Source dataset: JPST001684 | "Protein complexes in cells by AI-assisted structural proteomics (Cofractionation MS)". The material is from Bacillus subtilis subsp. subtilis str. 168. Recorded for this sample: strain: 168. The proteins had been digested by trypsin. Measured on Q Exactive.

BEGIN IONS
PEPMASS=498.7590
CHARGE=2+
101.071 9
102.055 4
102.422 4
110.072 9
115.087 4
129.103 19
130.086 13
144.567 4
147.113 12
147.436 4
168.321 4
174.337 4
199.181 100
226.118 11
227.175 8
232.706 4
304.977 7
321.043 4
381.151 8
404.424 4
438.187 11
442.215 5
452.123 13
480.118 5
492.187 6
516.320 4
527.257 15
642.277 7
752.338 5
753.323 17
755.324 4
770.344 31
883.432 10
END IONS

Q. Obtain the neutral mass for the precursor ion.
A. Mass (neutral) 995.503 Da, computed as (m/z − 1.00728) × 2.

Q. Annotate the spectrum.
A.
y1: 147.113
y4: 527.257
y6: 770.344
y7: 883.432
y7^2: 442.215
b2: 227.175
y1-H2O: 129.103
y1-NH3: 130.086
y6-H2O: 752.338
y6-NH3: 753.323
a2: 199.181
QDH internal: 381.151
imm Q: 101.071
imm H: 110.072

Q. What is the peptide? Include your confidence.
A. IIQDHQDK
Est. probability: 0.99

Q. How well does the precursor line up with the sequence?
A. theoretical_mz=498.7591; error=-0.2 ppm.

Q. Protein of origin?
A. Homoserine dehydrogenase (hom, P19582), residues 21 to 28.

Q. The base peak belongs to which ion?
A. At m/z 199.181: a2, corresponding to the first 2 residues (II), charge 1+, minus CO.